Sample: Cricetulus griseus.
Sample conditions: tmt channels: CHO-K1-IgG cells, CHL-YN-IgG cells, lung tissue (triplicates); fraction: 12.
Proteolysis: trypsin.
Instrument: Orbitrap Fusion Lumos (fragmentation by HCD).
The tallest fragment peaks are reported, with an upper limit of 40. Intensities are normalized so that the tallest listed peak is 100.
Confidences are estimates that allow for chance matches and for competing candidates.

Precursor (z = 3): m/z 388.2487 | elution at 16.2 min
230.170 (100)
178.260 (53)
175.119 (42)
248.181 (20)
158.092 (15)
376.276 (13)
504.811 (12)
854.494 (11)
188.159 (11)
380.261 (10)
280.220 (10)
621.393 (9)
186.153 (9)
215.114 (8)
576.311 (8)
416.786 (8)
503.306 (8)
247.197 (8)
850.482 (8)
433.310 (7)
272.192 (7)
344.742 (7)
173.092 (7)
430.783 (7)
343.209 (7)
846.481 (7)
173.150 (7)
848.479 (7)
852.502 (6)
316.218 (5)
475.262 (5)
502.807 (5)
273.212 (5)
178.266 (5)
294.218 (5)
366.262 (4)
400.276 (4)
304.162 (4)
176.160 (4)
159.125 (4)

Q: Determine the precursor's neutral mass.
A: 1161.724 Da, i.e. (m/z − 1.00728) × 3.

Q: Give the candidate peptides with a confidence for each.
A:
  [TMT6plex]-K[TMT6plex]TATAGR 99%

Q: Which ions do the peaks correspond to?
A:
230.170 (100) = intact tag
178.260 (53) = ?
175.119 (42) = y1+
248.181 (20) = ?
158.092 (15) = y1-NH3+
376.276 (13) = ?
504.811 (12) = ?
854.494 (11) = ?
188.159 (11) = ?
380.261 (10) = b3++
280.220 (10) = ?
621.393 (9) = ?
186.153 (9) = ?
215.114 (8) = y2-NH3+
576.311 (8) = y6+
416.786 (8) = ?
503.306 (8) = ?
247.197 (8) = ?
850.482 (8) = ?
433.310 (7) = ?
272.192 (7) = ?
344.742 (7) = b2++
173.092 (7) = ?
430.783 (7) = b4++
343.209 (7) = ?
846.481 (7) = ?
173.150 (7) = ?
848.479 (7) = ?
852.502 (6) = ?
316.218 (5) = ?
475.262 (5) = y5+
502.807 (5) = ?
273.212 (5) = ?
178.266 (5) = ?
294.218 (5) = b1++
366.262 (4) = ?
400.276 (4) = ?
304.162 (4) = ?
176.160 (4) = ?
159.125 (4) = ?

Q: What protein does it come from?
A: SLIT-ROBO Rho GTPase-activating protein 2 (Srgap2, A0A9J7G1F6), residues 921 to 927 (other genes whose proteins hold it: 4).

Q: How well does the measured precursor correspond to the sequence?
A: Against the calculated m/z of 388.2485, the error is +0.6 ppm.

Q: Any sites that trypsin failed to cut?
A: 1 missed: after K1.